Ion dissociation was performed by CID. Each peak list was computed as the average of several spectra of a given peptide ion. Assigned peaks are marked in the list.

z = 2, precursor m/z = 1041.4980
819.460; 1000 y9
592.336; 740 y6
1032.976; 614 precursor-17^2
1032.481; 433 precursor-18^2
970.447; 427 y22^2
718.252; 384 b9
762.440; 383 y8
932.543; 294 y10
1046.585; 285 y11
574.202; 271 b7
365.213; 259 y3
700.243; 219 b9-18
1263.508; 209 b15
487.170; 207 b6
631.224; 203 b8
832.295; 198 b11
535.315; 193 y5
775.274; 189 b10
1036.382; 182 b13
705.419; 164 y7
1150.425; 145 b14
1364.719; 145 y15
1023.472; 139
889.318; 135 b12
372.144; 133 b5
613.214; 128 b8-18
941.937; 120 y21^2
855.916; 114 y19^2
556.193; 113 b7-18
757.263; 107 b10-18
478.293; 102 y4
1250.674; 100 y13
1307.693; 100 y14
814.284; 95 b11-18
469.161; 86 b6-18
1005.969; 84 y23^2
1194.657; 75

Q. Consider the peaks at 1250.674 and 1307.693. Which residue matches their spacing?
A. The spacing of 57.019 matches glycine (G), whose residue mass is 57.021.

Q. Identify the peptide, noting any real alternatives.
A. AAGGDDSGSGGGFNLGGLGGLFAK
Certainty: very strong
Other contenders: none in contention